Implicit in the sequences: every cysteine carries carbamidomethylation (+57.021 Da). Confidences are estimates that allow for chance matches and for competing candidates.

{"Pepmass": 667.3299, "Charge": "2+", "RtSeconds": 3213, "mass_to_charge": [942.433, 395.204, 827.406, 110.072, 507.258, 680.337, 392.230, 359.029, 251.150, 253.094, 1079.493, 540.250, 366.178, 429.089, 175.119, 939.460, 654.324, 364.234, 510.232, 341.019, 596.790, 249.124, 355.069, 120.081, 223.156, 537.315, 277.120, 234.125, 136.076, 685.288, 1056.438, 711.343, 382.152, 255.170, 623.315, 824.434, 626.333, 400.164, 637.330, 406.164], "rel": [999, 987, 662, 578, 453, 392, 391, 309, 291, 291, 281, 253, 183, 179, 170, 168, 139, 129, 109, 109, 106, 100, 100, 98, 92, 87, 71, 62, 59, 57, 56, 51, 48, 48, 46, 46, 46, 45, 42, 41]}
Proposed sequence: (+42.01)-VLHDFGLDGYR, probability 0.99
Modified residues: acetylation on the N-terminus | Formula: C61H88N16O18 | Precursor mass error: -0.8 ppm | Share of listed intensity explained: 85% | From protein: Sperm acrosome membrane-associated protein 3 (SPACA3, Q8IXA5) | Precursor neutral mass: 1332.645 Da | Residues the ladder does not order: G9-Y10
Assignments:
H immonium: 110.072
F immonium: 120.081
Y immonium: 136.076
y1: 175.119
internal-LH-CO: 223.156
internal-LH: 251.150
internal-HD: 253.094
b2: 255.170
a3: 364.234
internal-LHD: 366.178
b3: 392.230
y3: 395.204
internal-HDF: 400.164
b4: 507.258
y4: 510.232
y9++: 540.250
y10++: 596.790
y5: 623.315
a5: 626.333
b5: 654.324
y6: 680.337
b6: 711.343
b7: 824.434
y7: 827.406
b8: 939.460
y8: 942.433
y9: 1079.493

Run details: The sample was taken from Homo sapiens. Protein digestion was performed with trypsin. Fragmented by HCD.